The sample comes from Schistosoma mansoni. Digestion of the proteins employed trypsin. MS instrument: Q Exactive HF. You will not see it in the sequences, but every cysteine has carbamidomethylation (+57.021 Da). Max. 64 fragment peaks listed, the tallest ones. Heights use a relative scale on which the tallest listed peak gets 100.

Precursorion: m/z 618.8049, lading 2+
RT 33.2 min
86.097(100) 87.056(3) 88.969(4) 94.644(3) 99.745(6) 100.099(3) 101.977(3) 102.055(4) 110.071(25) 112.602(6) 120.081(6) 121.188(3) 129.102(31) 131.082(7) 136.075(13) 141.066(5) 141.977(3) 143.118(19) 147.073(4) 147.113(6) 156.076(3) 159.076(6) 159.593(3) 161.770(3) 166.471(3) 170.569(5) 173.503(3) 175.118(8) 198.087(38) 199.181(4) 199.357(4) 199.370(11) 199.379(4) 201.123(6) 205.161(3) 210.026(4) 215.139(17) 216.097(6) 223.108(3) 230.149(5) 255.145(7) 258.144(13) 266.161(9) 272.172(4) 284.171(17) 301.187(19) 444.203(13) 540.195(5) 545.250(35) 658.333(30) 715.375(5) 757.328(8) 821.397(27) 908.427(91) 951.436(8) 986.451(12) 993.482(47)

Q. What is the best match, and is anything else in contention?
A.
* ASGLSYITCHK, 99%

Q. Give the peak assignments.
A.
147.113	y1
284.171	y2
444.203	y3
545.250	y4
658.333	y5
821.397	y6
908.427	y7
159.076	b2
216.097	b3
129.102	y1-H2O
266.161	y2-H2O
141.066	b2-H2O
198.087	b3-H2O
131.082	a2
201.123	int(LS)
215.139	int(IT)
258.144	int(SGL)
86.097	imm(L/I)
110.071	imm(H)
136.075	imm(Y)

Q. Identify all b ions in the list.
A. b2 and b3.

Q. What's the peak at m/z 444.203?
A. The signal at m/z 444.203 is annotated y3: the last 3 residues (CHK), charge 1+.

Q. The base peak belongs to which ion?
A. At m/z 86.097: imm(L/I), corresponding to the immonium ion of leucine or isoleucine.

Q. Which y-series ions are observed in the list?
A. y1, y2, y3, y4, y5, y6 and y7.